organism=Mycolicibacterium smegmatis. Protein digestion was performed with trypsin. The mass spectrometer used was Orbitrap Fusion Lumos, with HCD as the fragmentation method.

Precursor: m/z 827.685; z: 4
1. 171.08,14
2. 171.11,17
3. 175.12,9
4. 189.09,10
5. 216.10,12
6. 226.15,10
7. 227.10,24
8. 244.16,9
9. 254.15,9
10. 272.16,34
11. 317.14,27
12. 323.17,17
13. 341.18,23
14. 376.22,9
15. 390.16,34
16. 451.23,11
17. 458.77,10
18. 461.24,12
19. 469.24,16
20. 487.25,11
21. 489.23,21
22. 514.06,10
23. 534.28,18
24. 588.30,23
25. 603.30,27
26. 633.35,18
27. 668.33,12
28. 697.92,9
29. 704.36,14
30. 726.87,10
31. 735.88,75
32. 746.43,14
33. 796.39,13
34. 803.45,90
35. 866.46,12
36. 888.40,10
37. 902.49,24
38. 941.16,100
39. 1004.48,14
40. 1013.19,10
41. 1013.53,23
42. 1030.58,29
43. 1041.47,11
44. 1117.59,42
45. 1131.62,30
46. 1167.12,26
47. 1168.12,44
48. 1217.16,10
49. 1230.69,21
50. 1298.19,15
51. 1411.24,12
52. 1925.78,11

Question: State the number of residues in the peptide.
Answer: Residues: 30.

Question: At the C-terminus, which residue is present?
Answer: Arginine (R)

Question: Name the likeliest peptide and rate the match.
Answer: GITSQPEYVVGDQPKFTMVVTNIGLVAC(+57.02)KR - secure, 99%

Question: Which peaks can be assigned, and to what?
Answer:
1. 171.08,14 int(TS-H2O)
2. 171.11,17 b_2
3. 175.12,9 y_1
4. 189.09,10 int(TS)
5. 216.10,12 int(SQ)
6. 226.15,10 int(PK)
7. 227.10,24 int(PE)
8. 244.16,9 a_3
9. 254.15,9 b_3-H2O
10. 272.16,34 b_3
11. 317.14,27 int(TSQ)
12. 323.17,17 none
13. 341.18,23 b_4-H2O
14. 376.22,9 none
15. 390.16,34 int(PEY)
16. 451.23,11 none
17. 458.77,10 y_8++
18. 461.24,12 none
19. 469.24,16 b_5-H2O
20. 487.25,11 b_5
21. 489.23,21 int(PEYV)
22. 514.06,10 none
23. 534.28,18 y_4
24. 588.30,23 int(PEYVV)
25. 603.30,27 none
26. 633.35,18 y_5
27. 668.33,12 none
28. 697.92,9 none
29. 704.36,14 none
30. 726.87,10 none
31. 735.88,75 none
32. 746.43,14 y_6
33. 796.39,13 none
34. 803.45,90 y_7
35. 866.46,12 none
36. 888.40,10 none
37. 902.49,24 none
38. 941.16,100 y_25+++
39. 1004.48,14 none
40. 1013.19,10 none
41. 1013.53,23 none
42. 1030.58,29 y_9
43. 1041.47,11 none
44. 1117.59,42 y_20++
45. 1131.62,30 y_10
46. 1167.12,26 y_21++
47. 1168.12,44 none
48. 1217.16,10 none
49. 1230.69,21 y_11
50. 1298.19,15 y_23++
51. 1411.24,12 y_25++
52. 1925.78,11 none

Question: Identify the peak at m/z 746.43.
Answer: Ion y_6 is the peak at m/z 746.43: the last 6 residues (LVACKR), charge 1+.